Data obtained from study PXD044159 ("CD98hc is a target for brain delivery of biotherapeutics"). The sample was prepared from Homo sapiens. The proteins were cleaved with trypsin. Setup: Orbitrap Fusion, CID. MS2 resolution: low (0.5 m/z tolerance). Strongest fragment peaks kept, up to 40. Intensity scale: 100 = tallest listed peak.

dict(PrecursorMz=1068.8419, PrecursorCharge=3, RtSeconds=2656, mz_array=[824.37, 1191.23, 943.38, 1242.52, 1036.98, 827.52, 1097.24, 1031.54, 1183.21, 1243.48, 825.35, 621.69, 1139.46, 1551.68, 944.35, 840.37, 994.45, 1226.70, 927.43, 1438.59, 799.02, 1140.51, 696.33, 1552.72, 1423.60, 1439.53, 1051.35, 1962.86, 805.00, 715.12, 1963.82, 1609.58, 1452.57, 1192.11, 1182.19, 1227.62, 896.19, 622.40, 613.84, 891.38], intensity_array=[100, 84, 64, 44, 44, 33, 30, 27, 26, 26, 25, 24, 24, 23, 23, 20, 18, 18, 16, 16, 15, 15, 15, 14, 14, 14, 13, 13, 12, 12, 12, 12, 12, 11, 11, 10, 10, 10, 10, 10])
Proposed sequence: [TMT6plex]-GPP[Oxidation]GAAGAP[Oxidation]GPQGFQGPAGEP[Oxidation]GEP[Oxidation]GQTGP[Oxidation]AGAR, 30%
Precursor neutral mass: 3203.504 Da
Matched peaks: 621.69 is y13^2 | 696.33 is b6 | 799.02 is y17^2 | 805.00 is b16^2 | 824.37 is b8 | 825.35 is b8+i | 827.52 is y18^2 | 891.38 is y19^2 | 943.38 is y10 | 944.35 is y10+i | 994.45 is b10 | 1182.19 is y25-18^2 | 1191.23 is y25^2 | 1226.70 is y26^2 | 1242.52 is y13 | 1243.48 is y13+i | 1423.60 is b14 | 1551.68 is b15 | 1552.72 is b15+i | 1962.86 is b20 | 1963.82 is b20+i